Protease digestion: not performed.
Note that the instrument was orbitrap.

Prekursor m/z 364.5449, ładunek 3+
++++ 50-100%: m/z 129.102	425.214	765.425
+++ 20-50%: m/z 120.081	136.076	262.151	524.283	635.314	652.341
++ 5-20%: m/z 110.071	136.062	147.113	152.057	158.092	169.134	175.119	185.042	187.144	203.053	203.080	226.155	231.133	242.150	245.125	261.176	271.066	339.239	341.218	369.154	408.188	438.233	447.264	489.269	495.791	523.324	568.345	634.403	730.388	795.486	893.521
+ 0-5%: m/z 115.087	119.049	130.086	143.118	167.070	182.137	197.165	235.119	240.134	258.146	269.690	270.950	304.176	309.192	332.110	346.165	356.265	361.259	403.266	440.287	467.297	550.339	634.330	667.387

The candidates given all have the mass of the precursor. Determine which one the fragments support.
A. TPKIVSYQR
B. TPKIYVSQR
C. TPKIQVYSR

C, namely TPKIQVYSR.

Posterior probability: 0.99
Matched peaks:
- y(1), 175.119
- y(2), 262.151
- y(3), 425.214
- y(4), 524.283
- y(5), 652.341
- y(6), 765.425
- y(7), 893.521
- y(7)++, 447.264
- y(8)++, 495.791
- b(4), 440.287
- b(5), 568.345
- y(1)-NH3, 158.092
- y(2)-NH3, 245.125
- y(3)-NH3, 408.188
- y(5)-H2O, 634.330
- y(5)-NH3, 635.314
- b(3)-H2O, 309.192
- b(5)-H2O, 550.339
- int. PK, 226.155
- int. IQ, 242.150
- int. PKI, 339.239
- int. IQV, 341.218
- int. PKIQ, 467.297
- immonium Y, 136.076